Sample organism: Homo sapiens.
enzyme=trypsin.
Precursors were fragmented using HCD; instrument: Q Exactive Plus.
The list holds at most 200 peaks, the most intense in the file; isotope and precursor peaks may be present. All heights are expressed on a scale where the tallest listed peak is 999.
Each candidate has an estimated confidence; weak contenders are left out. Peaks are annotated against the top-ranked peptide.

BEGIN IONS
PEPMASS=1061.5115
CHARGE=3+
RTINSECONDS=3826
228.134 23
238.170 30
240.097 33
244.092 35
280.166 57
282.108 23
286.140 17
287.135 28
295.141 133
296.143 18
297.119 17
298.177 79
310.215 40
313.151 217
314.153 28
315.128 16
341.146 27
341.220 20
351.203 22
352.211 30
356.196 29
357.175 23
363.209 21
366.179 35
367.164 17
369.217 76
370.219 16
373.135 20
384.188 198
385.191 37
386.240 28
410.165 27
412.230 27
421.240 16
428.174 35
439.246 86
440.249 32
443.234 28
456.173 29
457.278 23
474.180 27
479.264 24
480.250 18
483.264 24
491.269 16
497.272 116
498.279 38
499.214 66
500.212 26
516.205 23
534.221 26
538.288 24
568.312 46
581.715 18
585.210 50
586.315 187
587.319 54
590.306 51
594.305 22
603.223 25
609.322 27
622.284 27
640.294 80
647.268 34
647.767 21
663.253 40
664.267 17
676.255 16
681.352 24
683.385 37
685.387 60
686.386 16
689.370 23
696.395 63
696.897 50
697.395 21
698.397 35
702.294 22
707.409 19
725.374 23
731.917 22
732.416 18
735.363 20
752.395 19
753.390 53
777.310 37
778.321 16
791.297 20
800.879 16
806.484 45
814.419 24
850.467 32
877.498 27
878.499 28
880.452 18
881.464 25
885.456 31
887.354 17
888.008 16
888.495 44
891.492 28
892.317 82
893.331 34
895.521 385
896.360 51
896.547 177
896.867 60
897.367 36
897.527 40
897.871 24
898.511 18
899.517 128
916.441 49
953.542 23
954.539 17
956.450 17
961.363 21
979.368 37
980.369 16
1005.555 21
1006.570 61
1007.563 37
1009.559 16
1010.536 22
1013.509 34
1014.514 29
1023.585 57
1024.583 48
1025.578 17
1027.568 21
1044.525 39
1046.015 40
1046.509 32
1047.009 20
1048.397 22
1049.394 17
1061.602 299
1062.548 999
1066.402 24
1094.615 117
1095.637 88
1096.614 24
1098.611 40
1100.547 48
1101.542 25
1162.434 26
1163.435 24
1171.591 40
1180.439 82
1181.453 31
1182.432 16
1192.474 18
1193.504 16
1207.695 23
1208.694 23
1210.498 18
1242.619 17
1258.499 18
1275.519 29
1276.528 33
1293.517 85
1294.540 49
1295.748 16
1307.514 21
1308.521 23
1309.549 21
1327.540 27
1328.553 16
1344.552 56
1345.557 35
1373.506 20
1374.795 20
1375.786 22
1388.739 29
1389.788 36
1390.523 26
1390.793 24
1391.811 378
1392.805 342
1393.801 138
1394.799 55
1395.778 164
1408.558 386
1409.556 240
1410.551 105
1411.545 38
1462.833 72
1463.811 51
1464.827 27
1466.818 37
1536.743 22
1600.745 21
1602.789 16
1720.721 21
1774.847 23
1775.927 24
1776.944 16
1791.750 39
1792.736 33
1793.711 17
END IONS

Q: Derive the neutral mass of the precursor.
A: By the relation M = (m/z − 1.00728) × 3, M is 3181.513 Da.

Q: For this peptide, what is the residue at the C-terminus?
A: K (lysine).

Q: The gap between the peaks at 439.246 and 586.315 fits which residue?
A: They sit 147.069 apart, and that matches phenylalanine (F) (residue mass 147.068).

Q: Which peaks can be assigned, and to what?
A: 238.170 is y(2), 352.211 is y(3), 439.246 is y(4), 586.315 is y(5), 685.387 is y(6), 895.521 is y(8), 1023.585 is y(9), 1094.615 is y(10), 1207.695 is y(11), 1391.811 is y(13), 696.395 is y(13)(2+), 1462.833 is y(14), 731.917 is y(14)(2+), 286.140 is b(3), 534.221 is b(5), 663.253 is b(6), 777.310 is b(7), 979.368 is b(9), 1066.402 is b(10), 1180.439 is b(11), 1293.517 is b(12), 1408.558 is b(13), 1720.721 is b(16), 1791.750 is b(17), 421.240 is y(4)-18, 568.312 is y(5)-18, 877.498 is y(8)-18, 878.499 is y(8)-17, 1005.555 is y(9)-18, 1006.570 is y(9)-17, 516.205 is b(5)-18, 961.363 is b(9)-18, 1048.397 is b(10)-18, 1162.434 is b(11)-18, 1275.519 is b(12)-18, 1344.552 is b(13)-64, 1390.523 is b(13)-18, 280.166 is internal PSL-18, 287.135 is internal SQA, 295.141 is internal PSQ-18, 298.177 is internal PSL, 310.215 is internal PLV, 313.151 is internal PSQ, 384.188 is internal PSQA, 457.278 is internal PLVF, 497.272 is internal PSLAQ, 296.143 is internal PSQ-18 M+1, 314.153 is internal PSQ M+1, 385.191 is internal PSQA M+1, 440.249 is y(4) M+1, 498.279 is internal PSLAQ M+1, 587.319 is y(5) M+1, 686.386 is y(6) M+1, 696.897 is y(13)(2+) M+1, 697.395 is y(13)(2+) M+2, 732.416 is y(14)(2+) M+1, 980.369 is b(9) M+1, 1024.583 is y(9) M+1, 1025.578 is y(9) M+2, 1049.394 is b(10)-18 M+1, 1163.435 is b(11)-18 M+1, 1181.453 is b(11) M+1, 1208.694 is y(11) M+1, 1276.528 is b(12)-18 M+1, 1345.557 is b(13)-64 M+1, 1392.805 is y(13) M+1, 1393.801 is y(13) M+2, 1394.799 is y(13) M+3, 1409.556 is b(13) M+1, 1410.551 is b(13) M+2, 1411.545 is b(13) M+3

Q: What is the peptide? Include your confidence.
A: TPSTM(ox)ENDSSNLDPSQAPSLAQPLVFSNSK(+4) [0.99]

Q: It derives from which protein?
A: Ubiquitin-associated protein 2-like (UBAP2L, Q14157), residues 291 to 320.